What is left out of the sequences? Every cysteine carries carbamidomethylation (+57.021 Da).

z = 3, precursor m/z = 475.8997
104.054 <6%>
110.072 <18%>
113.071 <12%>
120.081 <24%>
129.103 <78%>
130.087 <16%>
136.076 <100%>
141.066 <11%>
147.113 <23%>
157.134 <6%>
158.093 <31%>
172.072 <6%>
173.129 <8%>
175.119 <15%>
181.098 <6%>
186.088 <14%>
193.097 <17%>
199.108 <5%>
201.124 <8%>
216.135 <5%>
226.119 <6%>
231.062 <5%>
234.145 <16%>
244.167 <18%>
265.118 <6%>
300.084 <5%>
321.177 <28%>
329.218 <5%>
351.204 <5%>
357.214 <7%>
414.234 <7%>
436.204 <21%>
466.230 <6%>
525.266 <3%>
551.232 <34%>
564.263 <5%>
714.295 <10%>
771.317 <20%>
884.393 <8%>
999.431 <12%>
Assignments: y1 = 147.113, y2 = 234.145, y3 = 321.177, y4 = 436.204, y5 = 551.232, y6 = 714.295, y7 = 771.317, y8 = 884.393, y9 = 999.431, y10²⁺ = 564.263, b2 = 186.088, y1-H2O = 129.103, y1-NH3 = 130.087, y2-H2O = 216.135, b5-NH3 = 525.266, a2 = 158.093, internal DD = 231.062, internal IKD = 357.214, internal KDIG = 414.234, imm(Y) = 136.076
Match: NAIKDIGYDDSSK
Certainty: 0.99
Modifications: none; Monoisotopic mass: 1424.6783 Da; Share of listed intensity explained: 70%; Species: Neurospora crassa; Measured neutral mass: 1424.677 Da; Order taken from the database: N1-A2

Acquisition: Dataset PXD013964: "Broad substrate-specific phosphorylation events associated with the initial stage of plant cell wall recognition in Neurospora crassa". organism=Neurospora crassa. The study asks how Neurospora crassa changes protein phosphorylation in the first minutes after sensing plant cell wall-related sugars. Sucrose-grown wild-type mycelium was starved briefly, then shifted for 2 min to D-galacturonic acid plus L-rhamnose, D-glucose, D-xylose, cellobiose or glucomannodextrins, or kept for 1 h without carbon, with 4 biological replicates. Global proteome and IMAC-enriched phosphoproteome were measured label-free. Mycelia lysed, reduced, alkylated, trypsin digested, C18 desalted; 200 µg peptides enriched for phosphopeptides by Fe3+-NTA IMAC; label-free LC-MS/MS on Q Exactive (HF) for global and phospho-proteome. Digestion was done with trypsin.